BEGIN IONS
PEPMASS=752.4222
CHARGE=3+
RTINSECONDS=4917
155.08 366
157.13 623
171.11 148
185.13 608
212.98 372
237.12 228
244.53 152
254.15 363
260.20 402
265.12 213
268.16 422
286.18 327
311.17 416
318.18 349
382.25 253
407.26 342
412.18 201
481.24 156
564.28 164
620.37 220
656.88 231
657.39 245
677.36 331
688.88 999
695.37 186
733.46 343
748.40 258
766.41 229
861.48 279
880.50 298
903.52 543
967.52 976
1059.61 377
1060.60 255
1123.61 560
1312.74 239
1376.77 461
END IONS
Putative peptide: ALTYFVALPGVGVSM(+15.99)LNVFLK
Probability: 99%
Modified residues: oxidation on M15
Precursor error: +0.5 ppm
From protein: Cytochrome c oxidase subunit 6A1, mitochondrial (COX6A1, P13182)
Residues: 40-60
Species: Bos taurus
Observed mass: 2254.245 Da
Fragment matches:
688.88	y13^2
967.52	y8
157.13	a2
185.13	b2
1123.61	y10
903.52	y8-CH4SO
1376.77	y13
268.16	b3-H2O
311.17	internal PGVG
260.20	y2
1059.61	y10-CH4SO
155.08	internal PG
254.15	internal PGV
318.18	internal FVA
733.46	y6
407.26	y3
677.36	b6-H2O
286.18	b3
880.50	y7
861.48	b8-H2O
748.40	b7-H2O
657.39	y13-CH4SO^2+i
656.88	y13-CH4SO^2
766.41	b7
237.12	internal TY-CO
620.37	y5
265.12	internal TY
412.18	internal TYF
695.37	b6
481.24	internal YFVA
171.11	internal VA

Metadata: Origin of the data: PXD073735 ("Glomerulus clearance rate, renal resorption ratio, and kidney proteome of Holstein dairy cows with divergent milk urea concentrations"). Taxonomy: Bos taurus. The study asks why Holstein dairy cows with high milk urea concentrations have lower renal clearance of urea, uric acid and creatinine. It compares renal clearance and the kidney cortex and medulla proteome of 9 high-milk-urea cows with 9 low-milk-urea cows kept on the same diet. Sample details: strain: German Holstein; material: kidney cortex and medulla; medium: total mixed ration, 15% crude protein. Proteins were subjected to digestion with trypsin. The peptides were measured on Q Exactive HF.